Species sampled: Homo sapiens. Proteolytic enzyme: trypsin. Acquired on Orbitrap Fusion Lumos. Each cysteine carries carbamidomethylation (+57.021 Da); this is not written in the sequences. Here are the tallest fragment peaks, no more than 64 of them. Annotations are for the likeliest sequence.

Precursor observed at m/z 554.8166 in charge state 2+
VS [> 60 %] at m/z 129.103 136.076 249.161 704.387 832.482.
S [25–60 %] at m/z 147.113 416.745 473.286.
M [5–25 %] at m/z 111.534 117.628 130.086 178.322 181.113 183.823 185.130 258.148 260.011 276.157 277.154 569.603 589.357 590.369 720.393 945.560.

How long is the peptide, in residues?
Residues: 9.

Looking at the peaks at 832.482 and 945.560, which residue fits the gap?
The spacing comes out at 113.078. That corresponds to leucine or isoleucine (L/I), residue mass 113.084.

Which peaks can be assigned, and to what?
{"y1-H2O": 129.103, "y1-NH3": 130.086, "imm. Y": 136.076, "y1": 147.113, "a2": 249.161, "y2-H2O": 258.148, "y2": 276.157, "b2": 277.154, "y7^2": 416.745, "y8^2": 473.286, "y5": 589.357, "y6": 704.387, "b6": 720.393, "y7": 832.482, "y8": 945.560}

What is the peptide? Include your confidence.
1. YLKDVTLQ(deam)K (0.99)

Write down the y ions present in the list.
y1, y2, y5, y6, y7 and y8.

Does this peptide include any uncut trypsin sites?
1 missed, following K3.